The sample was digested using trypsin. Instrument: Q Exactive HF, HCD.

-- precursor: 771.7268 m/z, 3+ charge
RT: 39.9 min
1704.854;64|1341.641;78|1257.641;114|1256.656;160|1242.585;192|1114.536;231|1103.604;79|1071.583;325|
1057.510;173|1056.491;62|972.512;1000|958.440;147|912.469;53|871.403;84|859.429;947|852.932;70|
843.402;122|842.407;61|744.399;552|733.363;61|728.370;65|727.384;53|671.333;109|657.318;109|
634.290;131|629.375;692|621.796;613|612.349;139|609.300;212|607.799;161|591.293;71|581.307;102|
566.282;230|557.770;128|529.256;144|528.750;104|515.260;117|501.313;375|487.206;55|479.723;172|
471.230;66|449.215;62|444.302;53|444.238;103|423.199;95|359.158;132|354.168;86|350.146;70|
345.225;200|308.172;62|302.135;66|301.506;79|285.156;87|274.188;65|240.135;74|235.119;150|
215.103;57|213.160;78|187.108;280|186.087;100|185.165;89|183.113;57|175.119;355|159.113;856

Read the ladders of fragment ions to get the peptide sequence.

For the precursor at m/z 771.7268 in charge state 3+, the neutral mass is 2312.159 Da.

y ladder, starting at 19.018 for water plus a proton, read from the C-terminus:
y1 175.119: +156.101 = R
y2 274.188: +99.069 = V
y3 345.225: +71.037 = A
y 501.313: +156.088 = a gap that fits R, or G + V (order open)
y 629.375: +128.062 = Q
y 744.399: +115.024 = D
y 859.429: +115.030 = D
y 972.512: +113.083 = L/I
y 1071.583: +99.071 = V
y 1256.656: +185.073 = a gap that fits A + N, or G + Q (order open)
y 1704.854: +448.198 = an unassigned stretch
End of the y ladder to MH+: 608.31 = an unassigned stretch

b series, read from the N-terminus, starting from a proton (1.007):
b2 187.108: +186.101 = a gap that fits S + V (order open)
b3 302.135: +115.027 = D
b4 359.158: +57.023 = G
b6 609.300: +250.142 = a gap that fits H + L/I (order open)
b8 843.402: +234.102 = a gap that fits A + Y, or F + S, or H + P (order open)
b9 958.440: +115.038 = D
b10 1057.510: +99.070 = V
b11 1114.536: +57.026 = G
b12 1242.585: +128.049 = Q
b13 1341.641: +99.056 = V

Reading, N- to C-terminus: (186.101 Da)DG(250.142 Da)(234.102 Da)DVGQVLDDQ(156.088 Da)AVR (unresolved stretches are given as masses). I and L are not distinguished.

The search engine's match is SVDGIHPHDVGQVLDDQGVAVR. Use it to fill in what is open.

186.101 = SV (calculated 186.100)
250.142 = IH (calculated 250.143)
234.102 = PH (calculated 234.112)
156.088 = GV (calculated 156.090)
The peptide's calculated mass is 2312.151 Da.

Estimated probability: 99%
Fragment matches:
mz,ion
159.113,a2
175.119,y1
185.165,int. VL-CO
186.087,int. GQ
187.108,b2
213.160,int. VL
215.103,int. VD
235.119,int. HP
274.188,y2
285.156,int. VGQ
302.135,b3
308.172,int. GIH
345.225,y3
350.146,int. PHD
359.158,b4
423.199,int. DGIH
449.215,int. PHDV
479.723,b9²⁺
487.206,int. HPHD
501.313,y5
529.256,b10²⁺
557.770,b11²⁺
581.307,a6
591.293,b6-H2O
609.300,b6
612.349,y6-NH3
621.796,b12²⁺
629.375,y6
634.290,int. PHDVGQ
671.333,b13²⁺
727.384,y7-NH3
744.399,y7
842.407,y8-NH3
843.402,b8
852.932,y16²⁺
859.429,y8
912.469,y17-H2O²⁺
958.440,b9
972.512,y9
1057.510,b10
1071.583,y10
1114.536,b11
1242.585,b12
1256.656,y12
1341.641,b13
1704.854,y16